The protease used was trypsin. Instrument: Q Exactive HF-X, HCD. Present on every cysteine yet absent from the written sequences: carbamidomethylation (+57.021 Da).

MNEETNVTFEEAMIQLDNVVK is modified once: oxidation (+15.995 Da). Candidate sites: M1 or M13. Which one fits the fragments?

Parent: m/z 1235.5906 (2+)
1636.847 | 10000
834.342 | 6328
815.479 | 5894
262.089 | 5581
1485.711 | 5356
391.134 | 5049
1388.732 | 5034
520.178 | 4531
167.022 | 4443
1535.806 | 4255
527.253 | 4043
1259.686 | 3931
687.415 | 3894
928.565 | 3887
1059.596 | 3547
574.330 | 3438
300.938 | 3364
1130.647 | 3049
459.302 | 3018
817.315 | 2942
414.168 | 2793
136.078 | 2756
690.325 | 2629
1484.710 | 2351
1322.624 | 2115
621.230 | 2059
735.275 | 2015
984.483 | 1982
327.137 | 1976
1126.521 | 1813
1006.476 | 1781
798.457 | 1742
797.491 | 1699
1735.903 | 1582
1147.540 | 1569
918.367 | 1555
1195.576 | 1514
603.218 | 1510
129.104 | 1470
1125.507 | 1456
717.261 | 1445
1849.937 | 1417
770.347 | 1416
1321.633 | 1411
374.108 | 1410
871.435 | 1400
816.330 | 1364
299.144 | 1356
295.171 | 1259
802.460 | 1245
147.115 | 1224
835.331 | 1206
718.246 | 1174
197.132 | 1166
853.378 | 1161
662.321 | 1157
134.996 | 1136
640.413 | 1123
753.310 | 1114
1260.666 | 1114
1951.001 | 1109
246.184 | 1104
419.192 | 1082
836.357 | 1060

The site is M1, and the peptide is written M(ox)NEETNVTFEEAMIQLDNVVK. The site that agrees with b2 at 262.089, b7 at 834.342 and y14 at 1636.847 is M1 and not M13.

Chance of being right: 99%
Ion assignments: y1-H2O at 129.104, y1 at 147.115, y2 at 246.184, b2 at 262.089, b3-CH4SO at 327.137, b3-NH3 at 374.108, b3 at 391.134, y4 at 459.302, b4 at 520.178, y5 at 574.330, b5-H2O at 603.218, b5 at 621.230, y6 at 687.415, b6-H2O at 717.261, b6-NH3 at 718.246, b6 at 735.275, b7-CH4SO at 770.347, y7-NH3 at 798.457, y7 at 815.479, b7-H2O at 816.330, b7-NH3 at 817.315, b7 at 834.342, b8-NH3 at 918.367, y8 at 928.565, y9 at 1059.596, y10 at 1130.647, y11 at 1259.686, y12 at 1388.732, y13 at 1535.806, y14 at 1636.847, y15 at 1735.903, y16 at 1849.937, y17 at 1951.001